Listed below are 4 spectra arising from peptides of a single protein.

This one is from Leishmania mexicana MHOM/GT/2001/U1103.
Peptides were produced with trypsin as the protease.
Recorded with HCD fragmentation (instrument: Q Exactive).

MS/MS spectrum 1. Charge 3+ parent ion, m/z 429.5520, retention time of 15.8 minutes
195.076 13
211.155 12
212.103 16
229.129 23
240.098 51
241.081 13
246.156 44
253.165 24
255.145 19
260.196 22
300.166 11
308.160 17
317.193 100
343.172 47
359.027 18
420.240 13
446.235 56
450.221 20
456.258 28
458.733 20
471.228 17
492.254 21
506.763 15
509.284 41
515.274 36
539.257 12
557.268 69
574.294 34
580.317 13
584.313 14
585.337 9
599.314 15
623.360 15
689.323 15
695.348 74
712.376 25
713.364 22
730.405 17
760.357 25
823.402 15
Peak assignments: 246.156 y2+ +AR, 317.193 y3+ +A, 446.235 y4+ +E, 574.294 y5+ +Q, 689.323 y6+ +D, 760.357 y7+ +A, 458.733 y8++ +R, 515.274 y9++ +L, 713.364 b6+, 229.129 y2-NH3+, 300.166 y3-NH3+, 557.268 y5-NH3+, 450.221 y8-NH3++, 506.763 y9-NH3++, 240.098 b2-H2O+, 241.081 b2-NH3+, 509.284 b4-H2O+, 255.145 b4-H2O++, 580.317 b5-H2O+, 695.348 b6-H2O+, 823.402 b7-H2O+, 343.172 int. RAD, 456.258 int. LRAD, 471.228 int. RADQ
ID: EQLRADQEAAR (confident)

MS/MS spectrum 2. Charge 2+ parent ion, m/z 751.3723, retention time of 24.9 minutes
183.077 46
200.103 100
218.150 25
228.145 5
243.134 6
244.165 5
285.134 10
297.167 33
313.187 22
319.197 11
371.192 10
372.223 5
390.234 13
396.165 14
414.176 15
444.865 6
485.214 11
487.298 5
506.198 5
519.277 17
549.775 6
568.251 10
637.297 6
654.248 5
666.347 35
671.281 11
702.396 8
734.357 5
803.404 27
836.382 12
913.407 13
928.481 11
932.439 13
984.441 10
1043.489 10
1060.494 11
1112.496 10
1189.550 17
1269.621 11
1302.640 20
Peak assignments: 218.150 y2+ +AK, 319.197 y3+ +T, 390.234 y4+ +A, 519.277 y5+ +E, 666.347 y6+ +F, 803.404 y7+ +H, 932.439 y8+ +E, 1060.494 y9+ +Q, 1189.550 y10+ +E, 1302.640 y11+ +L, 200.103 b2+ +AQ, 313.187 b3+ +L, 836.382 b7+, 1112.496 b9+ +FE, 372.223 y4-H2O+, 1043.489 y9-NH3+, 183.077 b2-NH3+, 243.134 int. LE, 285.134 int. HF, 371.192 int. QLE, 396.165 int. EHF-H2O, 414.176 int. EHF, 485.214 int. HFEA
ID: AQLEQEHFEATAK (confident)

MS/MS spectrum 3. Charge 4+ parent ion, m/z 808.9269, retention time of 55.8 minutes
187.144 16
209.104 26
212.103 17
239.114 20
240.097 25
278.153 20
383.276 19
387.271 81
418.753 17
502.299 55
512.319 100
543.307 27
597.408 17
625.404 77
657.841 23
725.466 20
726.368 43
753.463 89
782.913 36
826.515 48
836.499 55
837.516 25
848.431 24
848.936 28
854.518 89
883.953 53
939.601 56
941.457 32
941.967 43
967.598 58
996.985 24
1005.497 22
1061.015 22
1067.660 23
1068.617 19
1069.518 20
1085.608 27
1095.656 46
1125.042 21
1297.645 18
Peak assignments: 387.271 y3+ +VLR, 502.299 y4+ +D, 1085.608 y9+, 543.307 y9++, 657.841 y11++ +ND, 726.368 y12++ +H, 782.913 y13++ +L, 848.431 y14++ +M, 883.953 y15++ +A, 941.457 y16++ +D, 1005.497 y17++ +Q, 1069.518 y18++ +Q, 383.276 b3+ +RLL, 512.319 b4+ +E, 625.404 b5+ +L, 753.463 b6+ +Q, 854.518 b7+ +T, 967.598 b8+ +L, 1095.656 b9+ +Q, 1297.645 y11-NH3+, 996.985 y17-NH3++, 1061.015 y18-NH3++, 1125.042 y19-NH3++, 836.499 b7-H2O+, 418.753 b7-H2O++, 597.408 a5+, 725.466 a6+, 826.515 a7+, 939.601 a8+, 1067.660 a9+, 848.936 y14++ iso1, 941.967 y16++ iso1
ID: RLLELQTLQQQDAMLHNDNVVRDDVLR (confident)

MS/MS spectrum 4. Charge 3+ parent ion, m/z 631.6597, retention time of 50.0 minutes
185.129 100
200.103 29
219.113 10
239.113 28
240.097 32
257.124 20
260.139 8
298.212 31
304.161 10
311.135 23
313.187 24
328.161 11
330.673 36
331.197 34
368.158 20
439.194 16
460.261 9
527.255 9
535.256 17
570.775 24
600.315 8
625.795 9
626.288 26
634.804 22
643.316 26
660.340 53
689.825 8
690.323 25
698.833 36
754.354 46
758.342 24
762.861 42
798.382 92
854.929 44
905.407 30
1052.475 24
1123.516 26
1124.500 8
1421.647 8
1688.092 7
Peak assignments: 304.161 y2+ +ER, 460.261 y3+ +R, 660.340 y5+ +AE, 330.673 y5++, 535.256 y8++ +FFD, 570.775 y9++ +A, 634.804 y10++ +Q, 698.833 y11++ +Q, 762.861 y12++ +Q, 798.382 y13++ +A, 854.929 y14++ +L, 185.129 b2+ +AL, 298.212 b3+ +L, 643.316 y5-NH3+, 758.342 y6-NH3+, 905.407 y7-NH3+, 1052.475 y8-NH3+, 1123.516 y9-NH3+, 625.795 y10-H2O++, 626.288 y10-NH3++, 689.825 y11-H2O++, 690.323 y11-NH3++, 754.354 y12-NH3++, 200.103 int. AQ, 219.113 int. AF, 257.124 int. QQ, 313.187 int. LAQ, 328.161 int. AQQ
ID: ALLAQQQAFFDAERER (confident)

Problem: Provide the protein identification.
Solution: PDZ domain-containing protein (LMXM_04_0710, E9AK54).

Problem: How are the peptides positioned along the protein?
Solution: RLLELQTLQQQDAMLHNDNVVRDDVLR (153-179), EQLRADQEAAR (250-260), ALLAQQQAFFDAERER (274-289), AQLEQEHFEATAK (290-302).

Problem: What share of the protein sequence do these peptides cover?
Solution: The peptides cover 67 of the 794 residues, i.e. 8%.